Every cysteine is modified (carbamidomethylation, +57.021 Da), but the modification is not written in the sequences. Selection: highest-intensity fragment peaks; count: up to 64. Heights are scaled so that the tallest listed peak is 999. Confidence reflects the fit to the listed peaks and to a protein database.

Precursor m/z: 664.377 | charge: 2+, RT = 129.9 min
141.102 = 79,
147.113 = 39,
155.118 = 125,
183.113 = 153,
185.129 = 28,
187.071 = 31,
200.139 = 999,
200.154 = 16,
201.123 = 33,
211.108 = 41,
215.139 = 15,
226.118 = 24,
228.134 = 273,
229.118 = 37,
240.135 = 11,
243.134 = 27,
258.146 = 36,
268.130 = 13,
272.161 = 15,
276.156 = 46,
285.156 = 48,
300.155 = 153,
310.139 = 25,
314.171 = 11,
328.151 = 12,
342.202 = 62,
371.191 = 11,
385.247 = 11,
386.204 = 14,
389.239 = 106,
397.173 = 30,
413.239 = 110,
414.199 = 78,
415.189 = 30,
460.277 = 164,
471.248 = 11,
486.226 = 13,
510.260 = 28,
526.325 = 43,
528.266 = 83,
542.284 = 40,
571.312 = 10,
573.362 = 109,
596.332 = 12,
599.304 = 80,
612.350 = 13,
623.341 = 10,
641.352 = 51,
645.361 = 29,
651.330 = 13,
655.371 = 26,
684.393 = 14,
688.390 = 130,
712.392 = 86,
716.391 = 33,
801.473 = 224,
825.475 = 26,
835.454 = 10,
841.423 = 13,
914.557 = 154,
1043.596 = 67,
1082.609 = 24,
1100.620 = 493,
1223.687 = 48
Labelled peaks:
  147.11 y1
  276.16 y2
  389.24 y3
  460.28 y4
  573.36 y5
  688.39 y6
  801.47 y7
  914.56 y8
  1043.60 y9
  1100.62 y10
  228.13 b2
  285.16 b3
  414.20 b4
  258.15 y2-18
  1082.61 y10-18
  211.11 b2-17
  268.13 b3-17
  397.17 b4-17
  510.26 b5-17
  623.34 b6-17
  200.14 a2
  386.20 a4
  655.37 p-18^2
  185.13 int. IA
  187.07 int. GE
  201.12 int. ID-28
  215.14 int. EI-28
  229.12 int. ID
  243.13 int. EI
  300.16 int. IGE
  314.17 int. ALE
  342.20 int. IID
  413.24 int. IGEI
  471.25 int. EIID
Peptide: NIGEIIDIALEK
Match confidence: near certain
Explained intensity: 76%; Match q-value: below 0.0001; Protein: site-specific DNA-methyltransferase (adenine-specific) (hsdM, Q6MH61); Observed mass: 1326.739 Da

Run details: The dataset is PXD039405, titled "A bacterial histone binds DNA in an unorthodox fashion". Recorded for this sample: organism: Bdellovibrio bacteriovorus; material: cells; extract: whole cell extract; method: Q Exactive, HCD, 120 min gradient. Digest: trypsin. Acquired with HCD fragmentation.